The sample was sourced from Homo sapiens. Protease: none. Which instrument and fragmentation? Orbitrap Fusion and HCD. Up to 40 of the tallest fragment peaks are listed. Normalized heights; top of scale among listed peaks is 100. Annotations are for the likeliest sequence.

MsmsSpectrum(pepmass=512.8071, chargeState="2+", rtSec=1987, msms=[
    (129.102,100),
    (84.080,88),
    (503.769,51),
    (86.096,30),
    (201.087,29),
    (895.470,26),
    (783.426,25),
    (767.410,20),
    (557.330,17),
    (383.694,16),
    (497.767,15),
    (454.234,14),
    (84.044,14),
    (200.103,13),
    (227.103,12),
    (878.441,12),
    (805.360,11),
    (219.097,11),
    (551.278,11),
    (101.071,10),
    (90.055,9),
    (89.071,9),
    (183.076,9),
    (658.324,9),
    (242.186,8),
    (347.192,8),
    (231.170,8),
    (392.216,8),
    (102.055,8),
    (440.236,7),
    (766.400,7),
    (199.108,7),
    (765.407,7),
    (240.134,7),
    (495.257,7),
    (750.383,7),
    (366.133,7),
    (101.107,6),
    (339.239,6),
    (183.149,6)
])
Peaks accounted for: 90.055 y1 +A, 219.097 y2 +E, 347.192 y3 +K, 557.330 y5 +PI, 783.426 y7 +PE, 392.216 y7++, 242.186 b2 +KI, 339.239 b3 +P, 201.087 y2-H2O, 765.407 y7-H2O, 766.400 y7-NH3, 101.107 a1, 84.044 imm. E-H2O, 84.080 imm. K-NH3, 86.096 imm. L/I, 102.055 imm. E
Assignment: KIPEPIKEA (very strong, 99%)
PTMs: none
Molecular formula: C47H81N11O14
Intensity explained: 42%
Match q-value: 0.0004
Protein's organism: Homo sapiens
Precursor neutral mass: 1023.600 Da
Stretches of unproven order: K1-I2, P5-I6